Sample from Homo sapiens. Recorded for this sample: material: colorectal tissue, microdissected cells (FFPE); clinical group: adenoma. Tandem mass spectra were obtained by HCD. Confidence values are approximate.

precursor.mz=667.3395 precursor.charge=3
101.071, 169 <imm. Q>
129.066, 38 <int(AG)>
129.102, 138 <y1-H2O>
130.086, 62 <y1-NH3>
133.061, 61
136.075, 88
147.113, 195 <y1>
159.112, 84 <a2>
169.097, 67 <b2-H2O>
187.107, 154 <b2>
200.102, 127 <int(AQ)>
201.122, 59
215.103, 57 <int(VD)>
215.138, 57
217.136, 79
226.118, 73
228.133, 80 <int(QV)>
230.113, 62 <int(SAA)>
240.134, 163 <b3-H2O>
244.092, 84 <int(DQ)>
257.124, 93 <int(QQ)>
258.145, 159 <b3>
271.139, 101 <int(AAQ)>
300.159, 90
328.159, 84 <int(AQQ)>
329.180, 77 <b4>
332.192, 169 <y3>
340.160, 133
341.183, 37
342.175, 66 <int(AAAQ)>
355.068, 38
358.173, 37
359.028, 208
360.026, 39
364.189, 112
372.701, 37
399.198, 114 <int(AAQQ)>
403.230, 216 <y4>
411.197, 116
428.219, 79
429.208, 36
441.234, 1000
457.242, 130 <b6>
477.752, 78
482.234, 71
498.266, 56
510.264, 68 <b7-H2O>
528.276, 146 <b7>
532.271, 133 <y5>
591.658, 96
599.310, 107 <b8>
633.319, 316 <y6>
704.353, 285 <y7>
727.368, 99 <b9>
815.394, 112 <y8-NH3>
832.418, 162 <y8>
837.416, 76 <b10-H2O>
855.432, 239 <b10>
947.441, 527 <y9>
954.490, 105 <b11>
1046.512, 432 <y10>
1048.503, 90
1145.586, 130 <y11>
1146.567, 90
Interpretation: VSAAGAAAQQVVDQATEAGQK (99%)
Modifications: none
Formula: C82H138N26O32
Error: -0.2 ppm
Share of listed intensity explained: 66%
Bonds covered: 17 of 20
Protein: Adipogenesis regulatory factor (ADIRF, Q15847)
Organism: Homo sapiens
Neutral mass: 1998.997 Da
Order taken from the database: V1-S2, G5-A6, G19-Q20